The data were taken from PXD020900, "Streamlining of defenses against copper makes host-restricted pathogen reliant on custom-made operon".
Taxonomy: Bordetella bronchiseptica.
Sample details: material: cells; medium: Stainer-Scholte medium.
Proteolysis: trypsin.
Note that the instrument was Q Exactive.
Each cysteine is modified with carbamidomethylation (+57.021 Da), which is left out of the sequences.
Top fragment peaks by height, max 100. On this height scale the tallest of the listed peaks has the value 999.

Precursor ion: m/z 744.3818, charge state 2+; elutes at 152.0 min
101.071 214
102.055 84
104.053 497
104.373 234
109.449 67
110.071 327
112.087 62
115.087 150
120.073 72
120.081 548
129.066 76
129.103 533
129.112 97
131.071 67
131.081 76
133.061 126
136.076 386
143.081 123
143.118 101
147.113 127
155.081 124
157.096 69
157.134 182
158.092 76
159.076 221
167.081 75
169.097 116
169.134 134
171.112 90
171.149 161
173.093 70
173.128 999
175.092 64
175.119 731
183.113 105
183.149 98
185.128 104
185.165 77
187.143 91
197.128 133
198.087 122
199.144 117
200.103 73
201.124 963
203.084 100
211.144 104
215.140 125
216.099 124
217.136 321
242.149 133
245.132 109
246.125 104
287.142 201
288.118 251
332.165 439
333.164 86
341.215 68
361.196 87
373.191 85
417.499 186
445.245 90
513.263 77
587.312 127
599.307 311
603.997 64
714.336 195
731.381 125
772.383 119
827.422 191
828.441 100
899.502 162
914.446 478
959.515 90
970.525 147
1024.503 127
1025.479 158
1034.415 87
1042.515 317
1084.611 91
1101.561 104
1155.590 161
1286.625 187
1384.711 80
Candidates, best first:
* SAEVMAAQLPLSDR, probability 0.95
Modified residues: none
Monoisotopic mass: 1486.7450 Da
Error: +2.7 ppm
Bonds covered: 8 of 13
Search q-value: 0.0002
Species: Bordetella bronchiseptica
Measured neutral mass: 1486.749 Da
Order taken from the database: S1-A2, Q8-L9, P10-D13
Fragment matches: 175.119: y1+, 587.312: y5+, 828.441: y7+, 899.502: y8+, 970.525: y9+, 1101.561: y10+, 159.076: b2+, 288.118: b3+, 158.092: y1-NH3+, 131.081: a2+, 101.071: imm(Q), 102.055: imm(E), 104.053: imm(M), 112.087: imm(R-NH3), 129.112: imm(R)
Further peaks fit a co-eluting peptide: SIMLQSIDTHWR, 2+, precursor 743.88. Ions: 201.124: b2+, 332.165: b3+, 361.196: y2+, 445.245: b4+, 599.307: y4+, 914.446: y7+, 1155.590: y9+, 1286.625: y10+